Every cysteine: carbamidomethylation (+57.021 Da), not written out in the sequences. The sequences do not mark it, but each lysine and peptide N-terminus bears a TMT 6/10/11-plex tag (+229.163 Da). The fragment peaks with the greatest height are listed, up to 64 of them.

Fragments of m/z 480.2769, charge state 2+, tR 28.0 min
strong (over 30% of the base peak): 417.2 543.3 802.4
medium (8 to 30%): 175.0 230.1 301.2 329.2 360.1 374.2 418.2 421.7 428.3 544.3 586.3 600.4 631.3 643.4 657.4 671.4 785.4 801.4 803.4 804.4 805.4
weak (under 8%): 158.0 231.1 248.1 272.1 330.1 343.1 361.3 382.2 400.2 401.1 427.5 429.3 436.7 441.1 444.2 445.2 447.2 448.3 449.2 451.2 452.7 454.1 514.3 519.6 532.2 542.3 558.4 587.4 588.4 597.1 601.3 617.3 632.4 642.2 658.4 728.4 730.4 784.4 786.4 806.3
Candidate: VVDGAGGR [0.99]
PTMs: only the fixed ones; Formula: C37[13C]4H71N12[15N]O13; Explained intensity: 55%; Bond coverage: 7 of 7; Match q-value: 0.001; From protein: VWFA domain-containing protein (PCAL00307_LOCUS145, A0A7S4E278); Location: 88-95; Species: Pelagomonas calceolata; Order not fixed by the main ion series: none
Assignments: 175.0 (y1) | 272.1 (y3-NH3) | 301.2 (a1) | 329.2 (b1) | 343.1 (y4-NH3) | 360.1 (y4) | 417.2 (y5) | 418.2 (y5 13C) | 428.3 (b2) | 514.3 (y6-H2O) | 532.2 (y6) | 543.3 (b3) | 544.3 (b3 13C) | 600.4 (b4) | 601.3 (b4 13C) | 631.3 (y7) | 632.4 (y7 13C) | 643.4 (a5) | 671.4 (b5) | 728.4 (b6) | 785.4 (b7) | 786.4 (b7 13C)

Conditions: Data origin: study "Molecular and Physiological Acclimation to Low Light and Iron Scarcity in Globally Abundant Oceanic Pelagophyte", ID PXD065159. Sample species: Pelagomonas calceolata. Recorded for this sample: strain: CCMP1756; material: cells; medium: Aquil synthetic seawater; mixed conditions: iron replete, deplete and resupply at high and low light, day and night, plus pooled reference; fraction: 3. Protease: trypsin. Instrument: LTQ Orbitrap Velos; fragmentation: CID. Fragments were measured at unit resolution, so match them within 0.5 m/z.